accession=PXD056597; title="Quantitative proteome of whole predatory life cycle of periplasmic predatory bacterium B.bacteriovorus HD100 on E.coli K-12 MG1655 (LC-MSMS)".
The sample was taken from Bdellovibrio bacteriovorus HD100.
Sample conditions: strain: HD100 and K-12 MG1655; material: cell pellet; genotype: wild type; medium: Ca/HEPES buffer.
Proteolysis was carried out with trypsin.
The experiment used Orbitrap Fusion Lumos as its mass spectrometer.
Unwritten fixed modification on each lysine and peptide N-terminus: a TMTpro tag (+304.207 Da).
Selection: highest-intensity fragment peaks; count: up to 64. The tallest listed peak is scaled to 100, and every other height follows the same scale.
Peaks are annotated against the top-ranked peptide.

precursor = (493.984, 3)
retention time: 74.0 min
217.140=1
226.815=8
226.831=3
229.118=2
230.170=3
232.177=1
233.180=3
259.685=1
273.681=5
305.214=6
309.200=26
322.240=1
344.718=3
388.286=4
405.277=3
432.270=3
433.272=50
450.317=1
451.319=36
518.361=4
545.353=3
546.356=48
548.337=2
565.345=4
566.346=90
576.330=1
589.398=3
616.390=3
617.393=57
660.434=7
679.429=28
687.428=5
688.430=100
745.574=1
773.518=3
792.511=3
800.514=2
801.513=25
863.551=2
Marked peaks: 451.319 -> y1+ +K; 566.346 -> y2+ +D; 679.429 -> y3+ +I; 792.511 -> y4+ +L; 863.551 -> y5+ +A; 433.272 -> b1+ +Q; 546.356 -> b2+ +I; 617.393 -> b3+ +A; 688.430 -> b4+ +A; 801.513 -> b5+ +L; 548.337 -> y2-H2O+; 405.277 -> a1+; 518.361 -> a2+; 589.398 -> a3+; 660.434 -> a4+; 773.518 -> a5+; 229.118 -> int ID; 305.214 -> intact tag
Candidate: QIAALIDK
Posterior probability: 0.99
Also possible: -
Theoretical neutral mass: 1478.9318 Da | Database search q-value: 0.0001 | From protein: DNA-directed RNA polymerase subunit beta' (rpoC, Q6MJ10) | Taxon: Bdellovibrio bacteriovorus | Order not shown by the fragments: none